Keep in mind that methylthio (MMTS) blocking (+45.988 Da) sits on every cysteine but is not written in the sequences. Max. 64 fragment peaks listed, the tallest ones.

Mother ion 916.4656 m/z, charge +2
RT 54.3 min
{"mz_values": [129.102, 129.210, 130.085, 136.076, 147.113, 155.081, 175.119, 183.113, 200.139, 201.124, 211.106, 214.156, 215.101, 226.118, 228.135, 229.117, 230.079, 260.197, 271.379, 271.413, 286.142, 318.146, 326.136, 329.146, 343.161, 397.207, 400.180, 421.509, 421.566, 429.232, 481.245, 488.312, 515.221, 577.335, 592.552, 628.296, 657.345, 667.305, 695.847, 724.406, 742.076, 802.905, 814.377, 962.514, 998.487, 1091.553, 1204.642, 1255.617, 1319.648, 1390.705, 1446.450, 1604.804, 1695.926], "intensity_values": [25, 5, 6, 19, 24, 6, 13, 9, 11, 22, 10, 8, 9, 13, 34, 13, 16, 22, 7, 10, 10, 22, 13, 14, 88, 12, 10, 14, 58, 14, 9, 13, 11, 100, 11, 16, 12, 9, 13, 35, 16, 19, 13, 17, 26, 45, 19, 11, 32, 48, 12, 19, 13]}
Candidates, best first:
- LNDVADIETHFPGYLK (99%)
Modifications: none
Chemical formula: C84H126N20O26
Mass error: +0.8 ppm
Explained intensity: 70%
Bond coverage: 11 of 15
Organism: Diaphorina citri
Order not fixed by the main ion series: L1-N2, T9-H10, P12-Y14
Fragment matches: [(147.11, "y1"), (260.20, "y2"), (577.34, "y5"), (724.41, "y6"), (962.51, "y8"), (1091.55, "y9"), (1204.64, "y10"), (1319.65, "y11"), (1390.71, "y12"), (695.85, "y12(2+)"), (1604.80, "y14"), (802.91, "y14(2+)"), (228.14, "b2"), (343.16, "b3"), (628.30, "b6"), (129.10, "y1-H2O"), (130.09, "y1-NH3"), (211.11, "b2-NH3"), (326.14, "b3-NH3"), (200.14, "a2"), (155.08, "int. PG"), (201.12, "int. DI-CO"), (215.10, "int. DV"), (229.12, "int. DI"), (230.08, "int. ND"), (286.14, "int. DVA"), (318.15, "int. PGY"), (329.15, "int. NDV"), (400.18, "int. NDVA"), (481.25, "int. IETH"), (136.08, "imm Y")]

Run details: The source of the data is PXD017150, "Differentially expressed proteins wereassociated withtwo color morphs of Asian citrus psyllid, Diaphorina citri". The sample was obtained from Diaphorina citri. The proteins underwent trypsin digestion. Acquisition was done on Q Exactive.